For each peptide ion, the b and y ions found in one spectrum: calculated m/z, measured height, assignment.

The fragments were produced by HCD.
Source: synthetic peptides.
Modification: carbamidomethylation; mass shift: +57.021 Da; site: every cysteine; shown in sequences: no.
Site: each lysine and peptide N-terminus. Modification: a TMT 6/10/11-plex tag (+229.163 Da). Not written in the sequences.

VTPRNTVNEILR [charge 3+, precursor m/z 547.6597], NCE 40
1) {620.846, 100} [b9++]
2) {175.119, 97} [y1]
3) {743.441, 59} [y6]
4) {430.286, 58} [b2]
5) {644.373, 53} [y5]
6) {556.325, 44} [b8++]
7) {329.239, 37} [b1]
8) {958.532, 27} [y8]
9) {401.287, 26} [y3]
10) {677.388, 18} [b10++]
11) {844.489, 17} [y7]
12) {342.224, 15} [b4++]
13) {606.346, 14} [y10++]
14) {530.330, 13} [y4]
15) {288.203, 12} [y2]
16) {733.930, 12} [b11++]
17) {499.303, 10} [b7++]
18) {1240.685, 9} [b9]
19) {449.769, 8} [b6++]
20) {656.870, 6} [y11++]
21) {399.245, 4} [b5++]
22) {1111.642, 3} [b8]
23) {1312.733, 2} [y11]
24) {683.440, 1} [b4]
25) {1353.769, 1} [b10]

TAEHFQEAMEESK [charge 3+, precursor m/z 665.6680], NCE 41
1) {531.298, 100} [b3]
2) {334.682, 68} [b4++]
3) {668.357, 48} [b4]
4) {463.308, 26} [y2]
5) {472.245, 22} [b6++]
6) {376.276, 18} [y1]
7) {721.393, 17} [y4]
8) {402.255, 16} [b2]
9) {592.350, 16} [y3]
10) {408.216, 15} [b5++]
11) {536.767, 15} [b7++]
12) {852.433, 14} [y5]
13) {923.471, 11} [y6]
14) {815.425, 10} [b5]
15) {331.218, 7} [b1]
16) {572.285, 5} [b8++]
17) {1052.513, 5} [y7]
18) {943.484, 2} [b6]
19) {1072.526, 2} [b7]
20) {1180.572, 2} [y8]

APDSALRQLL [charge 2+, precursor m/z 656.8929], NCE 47
1) {301.207, 100} [b1]
2) {671.356, 84} [b5]
3) {800.499, 70} [y7]
4) {513.287, 66} [b3]
5) {600.319, 61} [b4]
6) {784.440, 20} [b6]
7) {1012.579, 20} [y9]
8) {470.774, 17} [b7++]
9) {529.346, 15} [y4]
10) {132.102, 13} [y1]
11) {915.526, 8} [y8]
12) {642.430, 7} [y5]
13) {713.467, 6} [y6]
14) {245.186, 4} [y2]
15) {398.260, 4} [b2]
16) {534.804, 3} [b8++]
17) {940.541, 3} [b7]